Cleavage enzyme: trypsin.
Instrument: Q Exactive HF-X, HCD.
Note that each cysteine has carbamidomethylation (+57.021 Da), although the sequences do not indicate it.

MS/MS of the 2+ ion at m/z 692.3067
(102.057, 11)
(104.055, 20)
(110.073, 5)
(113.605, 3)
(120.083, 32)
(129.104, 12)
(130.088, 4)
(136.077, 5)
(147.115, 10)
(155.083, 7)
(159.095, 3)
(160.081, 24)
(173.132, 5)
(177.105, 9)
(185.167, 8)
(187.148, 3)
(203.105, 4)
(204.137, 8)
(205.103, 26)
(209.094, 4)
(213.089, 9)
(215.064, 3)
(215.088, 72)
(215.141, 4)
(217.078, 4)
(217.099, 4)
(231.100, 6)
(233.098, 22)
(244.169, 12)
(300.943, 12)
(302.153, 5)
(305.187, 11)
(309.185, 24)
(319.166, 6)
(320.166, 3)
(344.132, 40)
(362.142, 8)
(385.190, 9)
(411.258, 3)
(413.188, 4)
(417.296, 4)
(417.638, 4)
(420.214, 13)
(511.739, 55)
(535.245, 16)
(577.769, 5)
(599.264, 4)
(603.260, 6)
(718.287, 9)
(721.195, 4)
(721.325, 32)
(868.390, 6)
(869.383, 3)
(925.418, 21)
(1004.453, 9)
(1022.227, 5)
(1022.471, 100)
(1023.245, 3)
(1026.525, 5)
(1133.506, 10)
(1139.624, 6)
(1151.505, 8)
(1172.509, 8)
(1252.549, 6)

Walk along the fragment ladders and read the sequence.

Precursor m/z 692.3067 at 2+ works out to 1382.599 Da neutral mass.

The y ladder begins at 19.018 (water plus a proton) and is read from the C-terminus:
y1 147.115: +128.097 = K
y3 305.187: +158.072 = a gap (could be A + S, or G + T, in either order)
y4 420.214: +115.027 = D
y5 535.245: +115.031 = D
y6 721.325: +186.080 = W
y7 868.390: +147.065 = F
y8 925.418: +57.028 = G
y9 1022.471: +97.053 = P
y10 1151.505: +129.034 = E
y11 1252.549: +101.044 = T
Remaining mass between the last y ion and MH+: 131.06 = M

b series (read from the N-terminus; start 1.007, a proton):
b2 233.098: +232.091 = a gap (could be M + T, in either order)
b3 362.142: +129.044 = E

So far the sequence reads MTEPGFWDD[gap 158.072]K, with masses in place of the unread parts.

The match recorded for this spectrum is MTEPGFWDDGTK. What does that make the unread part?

Gap 158.072 -> GT (158.069)
The peptide's calculated mass is 1382.581 Da.

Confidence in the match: confident
Peak assignments:
y1 +K: 147.115
y3 +GT: 305.187
y4 +D: 420.214
y5 +D: 535.245
y6 +W: 721.325
y7 +F: 868.390
y8 +G: 925.418
y9 +P: 1022.471
y9++: 511.739
y10 +E: 1151.505
y11 +T: 1252.549
b2 +MT: 233.098
b3 +E: 362.142
y1-H2O: 129.104
y1-NH3: 130.088
y9-H2O: 1004.453
y10-H2O: 1133.506
b2-H2O: 215.088
b3-H2O: 344.132
a2: 205.103
internal PG: 155.083
internal TE-CO: 203.105
internal TE-H2O: 213.089
internal TE: 231.100
internal PGF: 302.153
internal PGFWD: 603.260
immonium E: 102.057
immonium M: 104.055
immonium F: 120.083
immonium W: 159.095